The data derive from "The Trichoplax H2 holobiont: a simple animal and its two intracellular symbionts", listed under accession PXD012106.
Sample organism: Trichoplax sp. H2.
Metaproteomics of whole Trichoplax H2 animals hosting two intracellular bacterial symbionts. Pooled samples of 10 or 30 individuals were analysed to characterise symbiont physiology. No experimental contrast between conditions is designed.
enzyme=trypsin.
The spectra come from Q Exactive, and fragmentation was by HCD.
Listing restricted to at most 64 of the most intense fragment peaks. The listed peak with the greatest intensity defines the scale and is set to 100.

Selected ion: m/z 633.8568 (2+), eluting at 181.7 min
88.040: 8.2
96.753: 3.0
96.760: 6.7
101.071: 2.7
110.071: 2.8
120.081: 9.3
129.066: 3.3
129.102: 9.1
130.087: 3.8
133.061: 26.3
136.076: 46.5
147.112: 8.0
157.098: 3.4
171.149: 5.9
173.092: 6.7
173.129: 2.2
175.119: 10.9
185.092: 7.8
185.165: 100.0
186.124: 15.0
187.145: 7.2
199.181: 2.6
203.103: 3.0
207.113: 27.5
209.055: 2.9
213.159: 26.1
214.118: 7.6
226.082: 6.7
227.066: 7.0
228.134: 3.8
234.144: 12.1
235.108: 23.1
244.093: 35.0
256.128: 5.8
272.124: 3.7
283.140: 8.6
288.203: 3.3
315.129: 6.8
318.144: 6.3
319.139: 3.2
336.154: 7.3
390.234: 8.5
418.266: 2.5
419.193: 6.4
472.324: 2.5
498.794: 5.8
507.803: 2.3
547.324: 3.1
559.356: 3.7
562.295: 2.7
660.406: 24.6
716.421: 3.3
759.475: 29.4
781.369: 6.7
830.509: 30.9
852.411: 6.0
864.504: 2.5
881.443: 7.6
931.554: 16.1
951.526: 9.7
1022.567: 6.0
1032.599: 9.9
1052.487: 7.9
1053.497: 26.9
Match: YATTAVTSAILR (confidence 0.99)
Modifications: none | Molecular formula: C56H95N15O18 | Calculated monoisotopic mass: 1265.6980 Da | Error: +0.9 ppm | Intensity explained: 35% | Source protein: Aspartyl aminopeptidase (TRIADDRAFT_37272, B3RME0)
Peak annotations: 136.076 [imm(Y)], 175.119 [y1], 207.113 [a2], 235.108 [b2], 288.203 [y2], 318.144 [b3-H2O], 336.154 [b3], 419.193 [b4-H2O], 472.324 [y4], 507.803 [y10-H2O^2], 559.356 [y5], 660.406 [y6], 759.475 [y7], 830.509 [y8], 931.554 [y9], 1032.599 [y10]